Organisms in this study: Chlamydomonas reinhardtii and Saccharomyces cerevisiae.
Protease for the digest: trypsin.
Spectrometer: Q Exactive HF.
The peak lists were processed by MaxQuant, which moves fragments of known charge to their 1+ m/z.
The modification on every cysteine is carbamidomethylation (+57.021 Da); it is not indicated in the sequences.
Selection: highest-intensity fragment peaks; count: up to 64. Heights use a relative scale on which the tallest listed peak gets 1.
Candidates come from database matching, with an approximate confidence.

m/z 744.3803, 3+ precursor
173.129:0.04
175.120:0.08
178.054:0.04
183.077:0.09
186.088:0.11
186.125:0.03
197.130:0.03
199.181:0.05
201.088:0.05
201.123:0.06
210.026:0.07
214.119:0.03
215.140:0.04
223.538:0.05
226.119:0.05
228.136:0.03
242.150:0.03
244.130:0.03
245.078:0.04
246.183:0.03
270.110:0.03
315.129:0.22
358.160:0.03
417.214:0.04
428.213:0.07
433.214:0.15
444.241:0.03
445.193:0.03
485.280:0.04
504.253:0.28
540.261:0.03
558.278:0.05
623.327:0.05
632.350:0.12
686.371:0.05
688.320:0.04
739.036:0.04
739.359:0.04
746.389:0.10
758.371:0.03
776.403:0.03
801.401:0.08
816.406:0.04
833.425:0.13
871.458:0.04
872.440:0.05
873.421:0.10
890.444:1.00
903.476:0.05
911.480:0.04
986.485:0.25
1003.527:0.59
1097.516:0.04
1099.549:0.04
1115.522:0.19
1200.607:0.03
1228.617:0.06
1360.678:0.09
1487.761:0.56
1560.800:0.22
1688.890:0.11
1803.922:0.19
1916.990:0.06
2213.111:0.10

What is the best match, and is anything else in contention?
1. [+42.0106]-SANLDKSLDEIIGSNKAGSNR [0.99]

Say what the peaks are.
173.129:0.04 [internal-SL-CO]
175.120:0.08 [y1]
178.054:0.04 [?]
183.077:0.09 [b2-H2O]
186.088:0.11 [internal-AN]
186.125:0.03 [?]
197.130:0.03 [?]
199.181:0.05 [?]
201.088:0.05 [b2]
201.123:0.06 [internal-SL]
210.026:0.07 [?]
214.119:0.03 [?]
215.140:0.04 [?]
223.538:0.05 [?]
226.119:0.05 [?]
228.136:0.03 [internal-NL]
242.150:0.03 [?]
244.130:0.03 [internal-DK]
245.078:0.04 [internal-DE]
246.183:0.03 [?]
270.110:0.03 [?]
315.129:0.22 [b3]
358.160:0.03 [internal-LDE]
417.214:0.04 [y8 2+]
428.213:0.07 [b4]
433.214:0.15 [y4]
444.241:0.03 [?]
445.193:0.03 [internal-SLDE]
485.280:0.04 [?]
504.253:0.28 [y5]
540.261:0.03 [?]
558.278:0.05 [?]
623.327:0.05 [y12 2+]
632.350:0.12 [y6]
686.371:0.05 [?]
688.320:0.04 [?]
739.036:0.04 [?]
739.359:0.04 [?]
746.389:0.10 [y7]
758.371:0.03 [b7]
776.403:0.03 [?]
801.401:0.08 [?]
816.406:0.04 [y8-NH3]
833.425:0.13 [y8]
871.458:0.04 [b8]
872.440:0.05 [y9-H2O]
873.421:0.10 [y9-NH3]
890.444:1.00 [y9]
903.476:0.05 [?]
911.480:0.04 [?]
986.485:0.25 [b9]
1003.527:0.59 [y10]
1097.516:0.04 [b10-H2O]
1099.549:0.04 [?]
1115.522:0.19 [b10]
1200.607:0.03 [a11]
1228.617:0.06 [b11]
1360.678:0.09 [y13]
1487.761:0.56 [?]
1560.800:0.22 [y15]
1688.890:0.11 [y16]
1803.922:0.19 [y17]
1916.990:0.06 [y18]
2213.111:0.10 [?]

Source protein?
RNA annealing protein YRA1 (YRA1, Q12159, Saccharomyces cerevisiae), residues 2 to 22.

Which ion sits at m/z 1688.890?
Assignment for m/z 1688.890: y16, i.e. the last 16 residues (KSLDEIIGSNKAGSNR), charge 1+.